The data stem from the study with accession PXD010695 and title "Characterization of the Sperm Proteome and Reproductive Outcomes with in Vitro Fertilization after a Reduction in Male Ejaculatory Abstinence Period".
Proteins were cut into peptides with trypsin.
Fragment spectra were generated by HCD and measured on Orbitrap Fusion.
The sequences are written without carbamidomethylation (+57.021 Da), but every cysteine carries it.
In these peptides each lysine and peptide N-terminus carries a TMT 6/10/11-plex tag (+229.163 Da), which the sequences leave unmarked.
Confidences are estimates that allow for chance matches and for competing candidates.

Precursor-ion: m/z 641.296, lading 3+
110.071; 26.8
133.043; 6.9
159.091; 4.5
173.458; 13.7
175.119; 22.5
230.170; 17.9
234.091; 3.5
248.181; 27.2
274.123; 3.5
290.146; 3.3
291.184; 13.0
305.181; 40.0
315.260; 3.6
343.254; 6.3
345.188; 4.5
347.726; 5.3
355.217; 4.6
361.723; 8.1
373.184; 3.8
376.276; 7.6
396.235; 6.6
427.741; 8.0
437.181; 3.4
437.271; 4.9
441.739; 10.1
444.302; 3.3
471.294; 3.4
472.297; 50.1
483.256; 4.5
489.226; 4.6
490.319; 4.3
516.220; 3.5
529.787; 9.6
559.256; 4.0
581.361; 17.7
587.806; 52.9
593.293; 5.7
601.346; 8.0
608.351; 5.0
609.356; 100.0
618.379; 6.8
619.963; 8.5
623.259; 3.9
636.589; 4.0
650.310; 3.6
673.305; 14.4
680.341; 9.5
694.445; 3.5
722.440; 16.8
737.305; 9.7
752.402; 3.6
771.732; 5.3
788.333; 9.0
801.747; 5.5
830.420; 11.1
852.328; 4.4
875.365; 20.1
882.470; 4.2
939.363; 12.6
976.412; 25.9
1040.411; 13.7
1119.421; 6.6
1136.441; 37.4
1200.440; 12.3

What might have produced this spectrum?
IEHICTSDNWM(+15.99)DR 99%

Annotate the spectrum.
110.071 imm. H; 133.043 imm. C(cam); 159.091 imm. W; 175.119 y1; 230.170 whole tag; 274.123 internal-IC; 290.146 y2; 305.181 b3++; 315.260 a1; 343.254 b1; 361.723 b4++; 373.184 y3-CH4SO; 437.181 y3; 441.739 b5++; 444.302 a2; 472.297 b2; 483.256 b6-H2O++; 581.361 a3; 593.293 b8++; 609.356 b3; 619.963 p-CH4SO+++; 623.259 y4; 650.310 b9++; 673.305 y5-CH4SO; 694.445 a4; 722.440 b4; 737.305 y5; 788.333 y6-CH4SO; 852.328 y6; 875.365 y7-CH4SO; 882.470 b5; 939.363 y7; 976.412 y8-CH4SO; 1040.411 y8; 1136.441 y9-CH4SO; 1200.440 y9

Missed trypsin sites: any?
None present.

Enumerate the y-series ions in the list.
y1, y2, y3, y4, y5, y6, y7, y8 and y9.

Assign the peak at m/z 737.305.
m/z 737.305 = y5; the last 5 residues (NWMDR), charge 1+.